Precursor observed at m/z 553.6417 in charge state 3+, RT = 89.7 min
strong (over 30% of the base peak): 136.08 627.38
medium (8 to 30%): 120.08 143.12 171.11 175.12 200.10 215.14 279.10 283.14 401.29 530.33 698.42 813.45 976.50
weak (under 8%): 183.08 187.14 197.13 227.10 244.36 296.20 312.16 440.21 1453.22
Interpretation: AQTLVGLYDAPEILR 0.99
Explained intensity: 89% | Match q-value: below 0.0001 | Order not fixed by the main ion series: A1-Q2, T3-L7
Fragment matches: Imm-Y (136.08), internal-GL-28 (143.12), internal-GL (171.11), y1 (175.12), b2-17 (183.08), internal-TL-28 (187.14), internal-TL-18 (197.13), b2 (200.10), internal-TL (215.14), internal-PE (227.10), internal-YD (279.10), b3-18 (283.14), y3 (401.29), y4 (530.33), y5 (627.38), y6 (698.42), y7 (813.45), y8 (976.50)

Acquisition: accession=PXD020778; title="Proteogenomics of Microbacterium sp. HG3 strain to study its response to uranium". In terms of species, the sample is from Microbacterium sp. Sample conditions: strain: HG3. The digesting enzyme was trypsin. Measurements were performed with Q Exactive HF as the instrument.